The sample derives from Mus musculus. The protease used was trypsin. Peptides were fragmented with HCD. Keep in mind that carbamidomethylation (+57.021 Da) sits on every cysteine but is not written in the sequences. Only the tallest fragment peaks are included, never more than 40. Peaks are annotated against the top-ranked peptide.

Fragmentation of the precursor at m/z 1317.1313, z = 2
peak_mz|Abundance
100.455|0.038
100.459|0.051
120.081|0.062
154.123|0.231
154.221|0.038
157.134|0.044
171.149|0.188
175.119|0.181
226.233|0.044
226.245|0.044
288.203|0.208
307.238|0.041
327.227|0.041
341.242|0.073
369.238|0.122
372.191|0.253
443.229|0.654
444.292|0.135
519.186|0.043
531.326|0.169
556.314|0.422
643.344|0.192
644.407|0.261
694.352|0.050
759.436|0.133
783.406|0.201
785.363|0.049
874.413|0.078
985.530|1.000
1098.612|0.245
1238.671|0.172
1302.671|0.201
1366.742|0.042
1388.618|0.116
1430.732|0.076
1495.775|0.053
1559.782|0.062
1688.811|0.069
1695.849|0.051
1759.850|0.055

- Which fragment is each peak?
  y1 +R (175.119) | y2 +I (288.203) | y4 +GV (444.292) | y5 +S (531.326) | y6 +L (644.407) | y7 +D (759.436) | y9 +PE (985.530) | y10 +L (1098.612) | y12 +GM[+15.9949] (1302.671) | y13 +Q (1430.732) | y14 +E (1559.782) | y15 +E (1688.811) | y16 +A (1759.850) | b3 +[-17.0265]-QLF (372.191) | b4 +A (443.229) | b5 +L (556.314) | b6 +S (643.344) | b8 +CA (874.413) | b13 (1388.618) | y12-CH4SO (1238.671) | y14-CH4SO (1495.775) | y16-CH4SO (1695.849) | b7-H2O (785.363) | immonium F (120.081)

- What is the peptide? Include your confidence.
  [-17.0265]-QLFALSCAAEEQGM[+15.9949]LPEDLSGVIR, probability 0.99

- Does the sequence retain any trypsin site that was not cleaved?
  Count: 0.

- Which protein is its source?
  Guanine nucleotide-binding protein G(i) subunit alpha-2 (Gnai2, P08752), residues 106 to 129.

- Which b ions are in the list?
  b3, b4, b5, b6, b8 and b13.

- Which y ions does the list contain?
  y1, y2, y4, y5, y6, y7, y9, y10, y12, y13, y14, y15 and y16.